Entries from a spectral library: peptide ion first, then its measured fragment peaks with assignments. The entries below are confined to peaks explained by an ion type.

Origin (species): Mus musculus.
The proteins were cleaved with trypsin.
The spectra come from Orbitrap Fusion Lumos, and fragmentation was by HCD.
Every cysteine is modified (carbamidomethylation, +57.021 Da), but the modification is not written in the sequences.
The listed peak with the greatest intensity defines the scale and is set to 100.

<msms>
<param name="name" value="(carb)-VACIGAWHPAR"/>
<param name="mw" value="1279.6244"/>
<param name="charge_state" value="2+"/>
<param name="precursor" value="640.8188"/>
<Mz>1138.5576 1067.5200 938.4301 907.4907 794.4062 777.3802 737.3860 666.3486 632.3038 615.2864 569.7805 544.2546 534.2636 487.2333 480.2689 454.2467 452.2031 402.1789 397.7067 374.1483 345.1595 343.2087 331.1444 274.1219 246.1539 246.1266 232.0748 214.1189 204.0800 175.1190 171.1122 159.0910 143.0817 133.0431</Mz>
<I>14 21 5 34 100 3 13 23 4 7 18 11 13 4 24 7 3 4 6 17 2 49 13 2 2 7 12 11 2 10 3 3 16 11</I>
<assignment>"y10" "y9" "b8" "y8" "y7" "y7-NH3" "y6" "y5" "prec-NH3++" "b6" "y10++" "b5" "y9++" "b4" "y4" "y8++" "int GAWH" "int ACIG" "y7++" "b3" "int ACI" "y3" "int CIG" "int CI" "y2" "int CI-CO" "int AC" "b2" "int AC-CO" "y1" "int IG" "imm. W" "b1" "imm. C(cam)"</assignment>
</msms>
Estimated probability: 0.90